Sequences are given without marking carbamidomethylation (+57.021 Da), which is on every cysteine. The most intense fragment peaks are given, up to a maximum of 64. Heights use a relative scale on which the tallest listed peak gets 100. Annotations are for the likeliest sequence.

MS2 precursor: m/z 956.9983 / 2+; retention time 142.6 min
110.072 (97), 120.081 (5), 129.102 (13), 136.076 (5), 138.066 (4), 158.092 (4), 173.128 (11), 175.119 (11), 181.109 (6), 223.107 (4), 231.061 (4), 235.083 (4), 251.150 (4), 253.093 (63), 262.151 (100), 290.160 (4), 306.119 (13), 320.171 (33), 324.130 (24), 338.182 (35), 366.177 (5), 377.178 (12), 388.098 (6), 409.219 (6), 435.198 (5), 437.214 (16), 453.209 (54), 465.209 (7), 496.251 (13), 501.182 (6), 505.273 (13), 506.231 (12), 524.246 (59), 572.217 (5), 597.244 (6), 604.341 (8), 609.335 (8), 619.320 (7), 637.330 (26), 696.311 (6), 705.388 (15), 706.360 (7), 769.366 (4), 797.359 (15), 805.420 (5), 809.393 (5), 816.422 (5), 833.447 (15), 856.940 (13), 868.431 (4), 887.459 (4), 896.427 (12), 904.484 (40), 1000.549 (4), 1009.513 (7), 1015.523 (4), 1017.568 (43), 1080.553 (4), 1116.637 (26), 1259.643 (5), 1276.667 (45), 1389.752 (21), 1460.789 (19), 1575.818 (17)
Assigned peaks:
175.119: y1
262.151: y2
377.178: y3
505.273: y4
604.341: y5
705.388: y6
833.447: y7
904.484: y8
1017.568: y9
1116.637: y10
1276.667: y11
1389.752: y12
1460.789: y13
1575.818: y14
856.940: y15++
338.182: b3
453.209: b4
524.246: b5
637.330: b6
797.359: b7
896.427: b8
1009.513: b9
1080.553: b10
158.092: y1-NH3
816.422: y7-NH3
887.459: y8-NH3
1000.549: y9-NH3
1259.643: y11-NH3
320.171: b3-H2O
435.198: b4-H2O
506.231: b5-H2O
619.320: b6-H2O
496.251: b9-H2O++
173.128: a2
609.335: a6
769.366: a7
868.431: a8
251.150: LH internal
253.093: HD internal
324.130: HDA internal
366.177: LHD internal
437.214: LHDA internal
110.072: Imm-H
Leading candidate: SLHDALCVLAQTVKDSR
Confidence: near certain, 99%
Calculated monoisotopic mass: 1911.9836 Da; Mass error: -0.8 ppm; Explained intensity: 88%; Source protein: T-complex protein 1 subunit beta (CCT2, P78371); Organism: Homo sapiens; Residues the ladder does not order: S1-L2

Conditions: The sample derives from Homo sapiens. Experimental condition: strain: ZR-75-1; material: cultured breast cancer cells; health: breast carcinoma cell line; method: label-free LC-MS/MS, Q Exactive. The proteins had been digested by trypsin. Fragmentation: HCD.